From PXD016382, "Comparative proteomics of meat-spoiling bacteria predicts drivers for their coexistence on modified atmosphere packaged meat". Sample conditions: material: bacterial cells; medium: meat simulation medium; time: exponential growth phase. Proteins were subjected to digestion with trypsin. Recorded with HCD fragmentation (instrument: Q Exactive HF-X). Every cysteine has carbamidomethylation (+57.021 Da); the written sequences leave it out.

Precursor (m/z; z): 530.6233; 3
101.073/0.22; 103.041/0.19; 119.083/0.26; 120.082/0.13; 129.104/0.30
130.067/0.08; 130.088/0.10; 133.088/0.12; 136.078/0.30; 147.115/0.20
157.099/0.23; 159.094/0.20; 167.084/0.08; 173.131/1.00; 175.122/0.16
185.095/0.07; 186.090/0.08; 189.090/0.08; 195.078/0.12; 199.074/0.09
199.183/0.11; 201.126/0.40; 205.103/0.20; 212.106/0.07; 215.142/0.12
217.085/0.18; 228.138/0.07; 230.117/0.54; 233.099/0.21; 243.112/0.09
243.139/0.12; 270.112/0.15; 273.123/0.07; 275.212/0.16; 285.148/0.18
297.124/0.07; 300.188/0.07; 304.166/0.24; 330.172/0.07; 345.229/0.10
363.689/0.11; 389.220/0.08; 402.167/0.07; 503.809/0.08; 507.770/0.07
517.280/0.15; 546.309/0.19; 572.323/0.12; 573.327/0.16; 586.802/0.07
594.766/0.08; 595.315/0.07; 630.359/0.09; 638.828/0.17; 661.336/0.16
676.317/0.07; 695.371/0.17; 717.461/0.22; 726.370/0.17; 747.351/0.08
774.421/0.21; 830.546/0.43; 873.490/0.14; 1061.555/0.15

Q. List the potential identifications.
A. TVLSQGMVLDGEGRK
P(correct): 99%

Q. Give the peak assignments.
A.
m/z 147.115: y1
m/z 546.309: y5
m/z 661.336: y6
m/z 774.421: y7
m/z 873.490: y8
m/z 1061.555: y10
m/z 595.315: y11^2
m/z 638.828: y12^2
m/z 695.371: y13^2
m/z 201.126: b2
m/z 129.104: y1-H2O
m/z 130.088: y1-NH3
m/z 586.802: y11-NH3^2
m/z 173.131: a2
m/z 273.123: internal-SQG
m/z 101.073: immonium Q

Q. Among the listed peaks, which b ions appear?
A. b2.